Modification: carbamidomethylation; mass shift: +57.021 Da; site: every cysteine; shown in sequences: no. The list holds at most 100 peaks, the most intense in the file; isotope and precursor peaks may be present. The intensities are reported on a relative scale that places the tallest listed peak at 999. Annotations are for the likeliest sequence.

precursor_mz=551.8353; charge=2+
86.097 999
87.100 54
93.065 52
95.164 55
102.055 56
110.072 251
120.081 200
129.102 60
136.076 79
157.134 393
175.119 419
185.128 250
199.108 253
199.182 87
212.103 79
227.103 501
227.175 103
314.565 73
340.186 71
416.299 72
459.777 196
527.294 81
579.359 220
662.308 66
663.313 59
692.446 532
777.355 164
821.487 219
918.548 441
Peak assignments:
* 175.12 = y1 +R
* 416.30 = y3 +LK
* 579.36 = y4 +Y
* 692.45 = y5 +L
* 821.49 = y6 +E
* 918.55 = y7 +P
* 459.78 = y7(2+)
* 185.13 = b2 +IA
* 157.13 = a2
* 199.11 = internal PE-CO
* 227.10 = internal PE
* 340.19 = internal PEL
* 86.10 = L/I immonium
* 102.06 = E immonium
* 136.08 = Y immonium
* 87.10 = L/I immonium M+1
Best match: IAPELYLKR
Certainty: 99%
Alternative assignments: none
Chemical formula: C52H87N13O13
Theoretical neutral mass: 1101.6546 Da
Bonds covered: 6 of 8
Residues the ladder does not order: I1-A2, L7-K8

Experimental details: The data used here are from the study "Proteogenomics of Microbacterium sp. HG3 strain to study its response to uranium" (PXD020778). Biological source: Microbacterium sp. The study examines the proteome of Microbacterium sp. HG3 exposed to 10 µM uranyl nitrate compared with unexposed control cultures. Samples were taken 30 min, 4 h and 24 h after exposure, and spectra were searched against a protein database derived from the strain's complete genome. The sample: strain: HG3. The enzyme used for digestion was trypsin. Measurements were performed with Q Exactive HF as the instrument.